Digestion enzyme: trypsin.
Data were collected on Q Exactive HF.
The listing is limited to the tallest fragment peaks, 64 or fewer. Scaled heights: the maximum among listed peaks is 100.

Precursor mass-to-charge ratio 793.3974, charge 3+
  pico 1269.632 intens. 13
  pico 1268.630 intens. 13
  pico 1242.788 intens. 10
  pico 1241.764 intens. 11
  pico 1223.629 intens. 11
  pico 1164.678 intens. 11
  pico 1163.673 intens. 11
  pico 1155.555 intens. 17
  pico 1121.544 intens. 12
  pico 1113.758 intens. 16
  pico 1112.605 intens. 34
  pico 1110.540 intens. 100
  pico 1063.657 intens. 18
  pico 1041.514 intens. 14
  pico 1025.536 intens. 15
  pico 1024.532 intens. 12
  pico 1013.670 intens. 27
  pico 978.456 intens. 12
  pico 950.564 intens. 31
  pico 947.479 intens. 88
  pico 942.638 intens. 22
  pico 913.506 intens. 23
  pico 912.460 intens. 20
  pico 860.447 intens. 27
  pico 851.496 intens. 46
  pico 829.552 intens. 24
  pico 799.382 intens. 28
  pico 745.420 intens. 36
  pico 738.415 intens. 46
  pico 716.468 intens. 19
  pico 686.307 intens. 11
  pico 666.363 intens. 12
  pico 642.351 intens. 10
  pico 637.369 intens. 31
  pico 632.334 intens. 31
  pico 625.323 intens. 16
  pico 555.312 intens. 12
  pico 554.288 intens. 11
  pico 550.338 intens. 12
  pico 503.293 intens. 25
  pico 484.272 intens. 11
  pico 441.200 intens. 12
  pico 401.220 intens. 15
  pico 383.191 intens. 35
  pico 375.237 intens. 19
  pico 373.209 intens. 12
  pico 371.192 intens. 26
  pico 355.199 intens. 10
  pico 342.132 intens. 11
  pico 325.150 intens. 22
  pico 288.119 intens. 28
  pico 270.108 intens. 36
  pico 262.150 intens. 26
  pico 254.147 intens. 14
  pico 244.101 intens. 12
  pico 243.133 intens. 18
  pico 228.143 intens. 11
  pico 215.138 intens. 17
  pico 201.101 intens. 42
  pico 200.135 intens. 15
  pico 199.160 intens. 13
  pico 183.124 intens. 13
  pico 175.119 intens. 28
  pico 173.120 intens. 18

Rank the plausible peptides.
IEQLADEIENIYSDLEQLSR (confidence 99%)

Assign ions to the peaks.
175.119,y1+
215.138,a2+
243.133,b2+
262.150,y2+
371.192,b3+
373.209,y6++
375.237,y3+
484.272,b4+
503.293,y4+
555.312,b5+
632.334,y5+
745.420,y6+
799.382,b7+
860.447,y7+
912.460,b8+
947.479,y8+
1041.514,b9+
1110.540,y9+
1155.555,b10+
1223.629,y10+
1268.630,b11+
1269.632,b11+ M+1
Probable second peptide in the scan: AESIPEDVIAGASALVLTSYLVR (3+), giving b3+ 288.119, y4+ 550.338, y5+ 637.369, y6+ 738.415, y7+ 851.496, y8+ 950.564